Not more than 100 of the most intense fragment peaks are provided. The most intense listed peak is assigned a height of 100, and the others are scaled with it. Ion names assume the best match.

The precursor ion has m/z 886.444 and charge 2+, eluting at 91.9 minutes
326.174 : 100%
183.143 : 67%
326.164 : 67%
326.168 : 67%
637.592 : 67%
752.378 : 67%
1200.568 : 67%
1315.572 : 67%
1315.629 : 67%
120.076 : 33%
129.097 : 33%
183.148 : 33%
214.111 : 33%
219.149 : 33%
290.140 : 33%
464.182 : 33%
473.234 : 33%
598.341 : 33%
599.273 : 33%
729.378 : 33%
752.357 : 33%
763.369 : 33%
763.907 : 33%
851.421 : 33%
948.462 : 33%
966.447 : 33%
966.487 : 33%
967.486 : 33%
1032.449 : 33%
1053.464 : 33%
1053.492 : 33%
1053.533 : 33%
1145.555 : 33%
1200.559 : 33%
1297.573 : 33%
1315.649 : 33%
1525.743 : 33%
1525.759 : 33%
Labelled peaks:
752.357 y6
851.421 y7
966.447 y8
1053.492 y9
1200.559 y10
1315.572 y11
1525.743 y13
763.369 y13++
1297.573 y11-H2O
219.149 a2
326.174 internal-PID
What it could be:
1. FVPIDFSDVDTVFDR - firm, 99%
Modified residues: none
Molecular formula: C82H118N18O26
Calculated monoisotopic mass: 1770.8465 Da
Matched intensity: 29%
Backbone bonds with an ion: 7 of 14
Species: Chlamydomonas reinhardtii
Neutral mass: 1770.873 Da
Order not shown by the fragments: F1-V2, P3-I4, D10-R15

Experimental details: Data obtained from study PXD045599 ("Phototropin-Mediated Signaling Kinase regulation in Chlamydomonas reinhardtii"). The material is from Chlamydomonas reinhardtii. Cell lysis, methanol-chloroform precipitation, trypsin digestion, C18 cleanup, Fe-IMAC phosphopeptide enrichment, nanoUPLC C18 separation, TripleTOF 5600, label-free. Digest: trypsin. The experiment used TripleTOF 5600 as its mass spectrometer.